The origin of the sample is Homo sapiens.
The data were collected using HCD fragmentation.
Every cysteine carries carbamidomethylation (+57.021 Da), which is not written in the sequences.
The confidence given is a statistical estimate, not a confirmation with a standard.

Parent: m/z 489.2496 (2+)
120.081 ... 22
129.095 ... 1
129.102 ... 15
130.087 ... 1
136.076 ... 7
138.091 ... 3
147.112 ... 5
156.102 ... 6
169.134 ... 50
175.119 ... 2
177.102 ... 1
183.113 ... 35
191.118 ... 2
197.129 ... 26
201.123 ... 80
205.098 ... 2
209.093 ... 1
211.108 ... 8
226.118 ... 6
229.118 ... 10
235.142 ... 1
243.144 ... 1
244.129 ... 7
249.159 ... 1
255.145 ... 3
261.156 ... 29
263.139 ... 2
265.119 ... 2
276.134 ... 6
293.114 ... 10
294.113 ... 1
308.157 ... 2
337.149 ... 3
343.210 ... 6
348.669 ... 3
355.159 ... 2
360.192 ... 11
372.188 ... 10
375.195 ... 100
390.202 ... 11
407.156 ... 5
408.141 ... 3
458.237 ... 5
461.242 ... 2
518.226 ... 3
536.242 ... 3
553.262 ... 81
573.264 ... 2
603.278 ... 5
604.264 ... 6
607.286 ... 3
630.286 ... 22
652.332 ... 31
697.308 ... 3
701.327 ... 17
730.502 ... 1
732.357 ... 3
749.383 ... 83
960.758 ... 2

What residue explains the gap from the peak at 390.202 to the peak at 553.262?
A residue mass of 163.063, that of tyrosine (Y), matches the observed gap of 163.060.

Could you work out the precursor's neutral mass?
Subtract 1.00728 from the m/z and multiply the result by 2: 976.485 Da.

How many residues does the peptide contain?
8 residues long.

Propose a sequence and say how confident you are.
{"EVPVYENK": "firm"}

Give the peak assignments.
- 375.20: y6++
- 749.38: y6
- 553.26: y4
- 201.12: a2
- 169.13: int. VP-CO
- 652.33: y5
- 261.16: y2
- 197.13: int. VP
- 129.10: y1-H2O
- 390.20: y3
- 360.19: int. PVY
- 372.19: y3-H2O
- 229.12: b2
- 293.11: int. YE
- 211.11: b2-H2O
- 244.13: y2-NH3
- 136.08: Imm-Y
- 407.16: int. YEN
- 147.11: y1
- 603.28: int. PVYEN
- 732.36: y6-NH3
- 265.12: int. YE-CO
- 308.16: b3-H2O
- 263.14: int. VY
- 130.09: y1-NH3
- 243.14: y2-H2O

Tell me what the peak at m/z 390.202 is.
m/z 390.202 is y3: the last 3 residues (ENK), charge 1+.

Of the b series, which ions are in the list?
b2.